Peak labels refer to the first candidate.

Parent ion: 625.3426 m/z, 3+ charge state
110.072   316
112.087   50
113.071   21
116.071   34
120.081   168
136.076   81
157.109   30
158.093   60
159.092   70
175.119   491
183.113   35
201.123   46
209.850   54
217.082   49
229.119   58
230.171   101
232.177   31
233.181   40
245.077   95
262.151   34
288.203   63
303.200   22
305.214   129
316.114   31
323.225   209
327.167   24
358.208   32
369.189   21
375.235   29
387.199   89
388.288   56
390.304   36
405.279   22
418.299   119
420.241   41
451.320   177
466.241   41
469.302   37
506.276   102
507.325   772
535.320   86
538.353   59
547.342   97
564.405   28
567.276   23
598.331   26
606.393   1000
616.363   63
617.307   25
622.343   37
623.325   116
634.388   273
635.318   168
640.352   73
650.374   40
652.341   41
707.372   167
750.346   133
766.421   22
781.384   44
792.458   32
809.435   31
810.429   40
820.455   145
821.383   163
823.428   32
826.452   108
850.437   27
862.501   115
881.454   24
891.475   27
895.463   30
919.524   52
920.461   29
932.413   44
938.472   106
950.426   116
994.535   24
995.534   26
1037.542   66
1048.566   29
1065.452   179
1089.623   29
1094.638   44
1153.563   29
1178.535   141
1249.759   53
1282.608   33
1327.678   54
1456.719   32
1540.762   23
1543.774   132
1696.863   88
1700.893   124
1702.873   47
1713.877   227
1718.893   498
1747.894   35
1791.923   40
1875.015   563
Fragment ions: 175.119 y1 +R, 387.199 y3 +PD, 640.352 y5 +PR, 826.452 y7 +SV, 1327.678 y11, 1456.719 y12 +E, 418.299 b1 +[TMTpro]-L, 547.342 b2 +E, 707.372 b3 +C[Carbamidomethyl], 820.455 b4 +L, 919.524 b5 +V, 1048.566 b6 +E, 157.109 y1-H2O, 158.093 y1-NH3, 369.189 y3-H2O, 622.343 y5-H2O, 623.325 y5-NH3, 938.472 y8-NH3, 1037.542 y9-NH3, 390.304 a1, 792.458 a4, 112.087 imm. R-NH3, 305.214 intact tag
Proposed sequence: [TMTpro]-LEC[Carbamidomethyl]LVESVPRPDR 99%
PTMs: a TMTpro tag on the N-terminus and carbamidomethylation on C3 | Matched intensity: 21% | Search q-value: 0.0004 | From protein: Kin of IRRE-like protein 1 (LOC103065366, A0A9F5J3V2) | Protein's organism: Python bivittatus | Residues whose order the peaks leave open: S7-V8, P9-R10, P11-D12

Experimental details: The sample comes from Python bivittatus. Sample details: material: heart ventricle tissue; mixed: pooled feeding timepoints (TMT multiplex). Digestion protease: trypsin. The mass spectrometer was Q Exactive HF-X. Fragment peaks have been charge-reduced to 1+ wherever their charge could be determined.